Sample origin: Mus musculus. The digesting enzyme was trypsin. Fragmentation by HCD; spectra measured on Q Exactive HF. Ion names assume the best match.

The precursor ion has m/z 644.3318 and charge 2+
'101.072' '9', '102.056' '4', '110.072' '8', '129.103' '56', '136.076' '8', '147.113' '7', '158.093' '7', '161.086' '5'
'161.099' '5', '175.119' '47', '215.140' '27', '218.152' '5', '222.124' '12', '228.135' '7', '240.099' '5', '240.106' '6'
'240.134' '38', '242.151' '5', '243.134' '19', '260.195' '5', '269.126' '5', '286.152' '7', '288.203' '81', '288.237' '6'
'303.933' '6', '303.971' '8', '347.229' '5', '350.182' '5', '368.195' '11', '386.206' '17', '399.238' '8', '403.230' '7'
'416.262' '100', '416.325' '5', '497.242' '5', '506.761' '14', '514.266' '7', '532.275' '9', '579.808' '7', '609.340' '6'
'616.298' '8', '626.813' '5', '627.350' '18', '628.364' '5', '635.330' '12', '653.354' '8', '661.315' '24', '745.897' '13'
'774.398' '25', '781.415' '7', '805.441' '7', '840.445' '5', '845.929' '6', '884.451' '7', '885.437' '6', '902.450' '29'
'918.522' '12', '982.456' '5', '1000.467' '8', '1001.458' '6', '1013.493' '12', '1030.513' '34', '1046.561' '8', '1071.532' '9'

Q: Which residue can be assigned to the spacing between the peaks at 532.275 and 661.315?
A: For a gap of 129.040, the match is glutamate (E), with residue mass 129.043.

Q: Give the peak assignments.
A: y(1) +R at 175.119, y(2) +L at 288.203, y(3) +D at 403.230, y(4) +E at 532.275, y(5) +E at 661.315, y(6) +L at 774.398, y(7) +Q at 902.450, y(8) +Q at 1030.513, y(9)++ +K at 579.808, b(3) +EKQ at 386.206, b(4) +Q at 514.266, b(5) +L at 627.350, b(7) +EE at 885.437, b(8) +D at 1000.467, y(1)-NH3 at 158.093, y(7)-H2O at 884.451, y(8)-NH3 at 1013.493, y(8)-H2O++ at 506.761, b(2)-H2O at 240.134, b(3)-H2O at 368.195, b(4)-NH3 at 497.242, b(5)-H2O at 609.340, b(8)-H2O at 982.456, a(1) at 102.056, parent-H2O++ at 635.330, internal LE-CO at 215.140, internal QL at 242.151, internal LE at 243.134, imm. Q at 101.072

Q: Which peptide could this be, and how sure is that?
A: EKQQLEEDLR - secure, 99%

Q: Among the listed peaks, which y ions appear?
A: y1, y2, y3, y4, y5, y6, y7, y8 and y9.

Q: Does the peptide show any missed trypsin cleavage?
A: 1, after K2.